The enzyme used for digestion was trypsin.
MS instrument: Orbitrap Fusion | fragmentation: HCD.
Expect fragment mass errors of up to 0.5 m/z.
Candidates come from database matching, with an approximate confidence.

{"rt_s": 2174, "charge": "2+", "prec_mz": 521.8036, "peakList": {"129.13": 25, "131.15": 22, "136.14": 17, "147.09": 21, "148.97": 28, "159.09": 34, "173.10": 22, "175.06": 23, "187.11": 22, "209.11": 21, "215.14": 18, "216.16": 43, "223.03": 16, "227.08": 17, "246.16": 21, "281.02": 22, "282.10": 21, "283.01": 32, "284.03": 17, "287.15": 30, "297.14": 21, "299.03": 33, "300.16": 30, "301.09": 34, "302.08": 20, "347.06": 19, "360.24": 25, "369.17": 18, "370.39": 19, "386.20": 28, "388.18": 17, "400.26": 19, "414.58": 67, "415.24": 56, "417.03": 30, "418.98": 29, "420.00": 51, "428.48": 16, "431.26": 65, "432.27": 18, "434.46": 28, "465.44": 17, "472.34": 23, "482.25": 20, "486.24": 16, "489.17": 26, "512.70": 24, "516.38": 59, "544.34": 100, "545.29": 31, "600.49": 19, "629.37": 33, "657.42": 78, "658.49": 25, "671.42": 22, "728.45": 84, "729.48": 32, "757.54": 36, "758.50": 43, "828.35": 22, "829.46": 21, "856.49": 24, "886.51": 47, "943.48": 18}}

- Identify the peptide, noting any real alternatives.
  VSQAIIANAR - near certain

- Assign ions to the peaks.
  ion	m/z
y1	175.06
y2	246.16
y3	360.24
y4	431.26
y5	544.34
y6	657.42
y7	728.45
y8	856.49
y9	943.48
y9²⁺	472.34
b2	187.11
b4	386.20
b3-H2O	297.14
b4-NH3	369.17
b5-NH3	482.25
a2	159.09
a3	287.15
prec-H2O²⁺	512.70
y4 13C	432.27
y5 13C	545.29
y6 13C	658.49
y7 13C	729.48

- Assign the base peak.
  The ion y5 gives the peak at m/z 544.34; it corresponds to the last 5 residues (IANAR), charge 1+.

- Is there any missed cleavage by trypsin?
  No, none.

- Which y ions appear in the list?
  y1, y2, y3, y4, y5, y6, y7, y8 and y9.